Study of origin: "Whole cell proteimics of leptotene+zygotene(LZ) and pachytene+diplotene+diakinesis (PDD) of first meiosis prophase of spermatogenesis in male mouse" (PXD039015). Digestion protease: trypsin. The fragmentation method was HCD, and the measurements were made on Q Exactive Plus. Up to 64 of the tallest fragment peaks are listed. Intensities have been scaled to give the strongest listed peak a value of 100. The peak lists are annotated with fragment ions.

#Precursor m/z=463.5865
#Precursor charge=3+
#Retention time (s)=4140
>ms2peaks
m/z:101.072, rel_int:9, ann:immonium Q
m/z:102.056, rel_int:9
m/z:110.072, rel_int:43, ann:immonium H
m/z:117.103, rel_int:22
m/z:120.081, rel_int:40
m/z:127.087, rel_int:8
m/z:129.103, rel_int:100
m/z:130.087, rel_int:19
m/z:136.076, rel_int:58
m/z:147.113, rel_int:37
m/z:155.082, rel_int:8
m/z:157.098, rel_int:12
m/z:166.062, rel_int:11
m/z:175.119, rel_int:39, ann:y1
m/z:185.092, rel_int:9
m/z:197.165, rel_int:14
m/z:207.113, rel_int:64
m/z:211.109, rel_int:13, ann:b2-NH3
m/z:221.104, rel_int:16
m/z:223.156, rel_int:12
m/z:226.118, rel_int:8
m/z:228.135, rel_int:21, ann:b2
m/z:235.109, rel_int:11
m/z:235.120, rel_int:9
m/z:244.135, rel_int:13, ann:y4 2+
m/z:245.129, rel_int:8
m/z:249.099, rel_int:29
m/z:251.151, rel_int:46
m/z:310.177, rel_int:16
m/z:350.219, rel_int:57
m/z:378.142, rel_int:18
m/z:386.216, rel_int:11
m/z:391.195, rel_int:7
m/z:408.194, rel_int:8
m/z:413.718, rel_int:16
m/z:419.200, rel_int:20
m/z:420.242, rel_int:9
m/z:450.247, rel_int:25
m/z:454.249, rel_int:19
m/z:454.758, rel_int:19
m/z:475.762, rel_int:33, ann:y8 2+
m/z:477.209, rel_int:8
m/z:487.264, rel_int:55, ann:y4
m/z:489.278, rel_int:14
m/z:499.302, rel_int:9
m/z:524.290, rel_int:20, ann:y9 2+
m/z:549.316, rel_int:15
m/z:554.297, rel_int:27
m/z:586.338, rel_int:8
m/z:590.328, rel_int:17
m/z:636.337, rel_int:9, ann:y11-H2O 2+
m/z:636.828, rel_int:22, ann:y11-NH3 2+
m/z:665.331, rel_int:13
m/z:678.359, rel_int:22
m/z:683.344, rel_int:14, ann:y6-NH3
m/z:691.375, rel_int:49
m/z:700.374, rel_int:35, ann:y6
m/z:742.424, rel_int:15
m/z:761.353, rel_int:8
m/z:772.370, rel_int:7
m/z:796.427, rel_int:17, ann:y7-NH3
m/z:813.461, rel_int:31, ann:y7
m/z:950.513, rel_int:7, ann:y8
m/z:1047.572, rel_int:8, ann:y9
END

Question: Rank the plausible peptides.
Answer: {"VQNPHLNVPSQR": 0.99}

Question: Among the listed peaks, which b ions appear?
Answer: b2.

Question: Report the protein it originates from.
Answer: A kinase anchor protein 11 (Akap11, E9Q777), residues 1220 to 1231.

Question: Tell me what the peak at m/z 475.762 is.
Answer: Identity of m/z 475.762: y8 2+ - the last 8 residues (HLNVPSQR), charge 2+.

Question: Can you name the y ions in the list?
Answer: y1, y4, y6, y7, y8 and y9.